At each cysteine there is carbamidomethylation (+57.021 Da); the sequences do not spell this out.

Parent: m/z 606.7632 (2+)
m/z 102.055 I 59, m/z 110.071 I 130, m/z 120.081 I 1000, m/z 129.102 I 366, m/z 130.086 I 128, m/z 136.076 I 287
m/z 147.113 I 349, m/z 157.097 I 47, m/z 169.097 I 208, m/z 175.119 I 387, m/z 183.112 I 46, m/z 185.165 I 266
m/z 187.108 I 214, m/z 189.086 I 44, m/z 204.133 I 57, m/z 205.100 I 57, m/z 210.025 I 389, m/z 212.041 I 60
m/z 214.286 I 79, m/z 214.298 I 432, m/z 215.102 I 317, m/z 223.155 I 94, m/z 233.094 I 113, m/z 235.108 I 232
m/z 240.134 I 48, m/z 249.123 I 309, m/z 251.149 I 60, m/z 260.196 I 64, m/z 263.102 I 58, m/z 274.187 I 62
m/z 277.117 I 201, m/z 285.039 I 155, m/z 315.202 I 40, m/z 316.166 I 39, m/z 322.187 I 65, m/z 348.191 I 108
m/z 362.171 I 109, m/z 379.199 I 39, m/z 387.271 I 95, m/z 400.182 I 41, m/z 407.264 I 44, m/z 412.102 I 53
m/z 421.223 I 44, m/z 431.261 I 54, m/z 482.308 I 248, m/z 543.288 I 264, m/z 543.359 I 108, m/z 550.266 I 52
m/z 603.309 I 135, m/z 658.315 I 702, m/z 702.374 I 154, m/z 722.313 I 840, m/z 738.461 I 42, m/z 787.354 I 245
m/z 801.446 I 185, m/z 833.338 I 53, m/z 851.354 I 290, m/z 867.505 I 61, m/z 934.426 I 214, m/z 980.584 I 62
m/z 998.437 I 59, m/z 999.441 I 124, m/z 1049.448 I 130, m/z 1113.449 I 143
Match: VDFEN[Deamidated]GEM[Oxidation]VR
Confidence: highly likely
Modifications: deamidation on N5 and oxidation on M8
Formula: C50H77N13O20S
Share of listed intensity explained: 46%
Bonds covered: 8 of 9
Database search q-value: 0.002
Fragment annotation:
102.055 → E immonium
120.081 → F immonium
175.119 → y1
187.108 → a2
215.102 → b2
274.187 → y2
362.171 → b3
421.223 → y3
543.288 → y5-CH4SO
550.266 → y4
658.315 → y6-CH4SO
722.313 → y6
787.354 → y7-CH4SO
833.338 → y7-H2O
851.354 → y7
934.426 → y8-CH4SO
1049.448 → y9-CH4SO
1113.449 → y9

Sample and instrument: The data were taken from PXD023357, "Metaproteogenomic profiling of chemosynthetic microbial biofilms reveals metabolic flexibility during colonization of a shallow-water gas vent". The sample: organism: microbial mat metagenome (Epsilon- and Gammaproteobacteria); material: filamentous microbial biofilm; setting: shallow-water marine gas vent, about 3 m depth; extract: total protein, Laemmli buffer and urea, in-gel trypsin digest; method: label-free nanoLC-MS/MS, C18, Q Exactive HF, data-dependent acquisition. Digest: trypsin.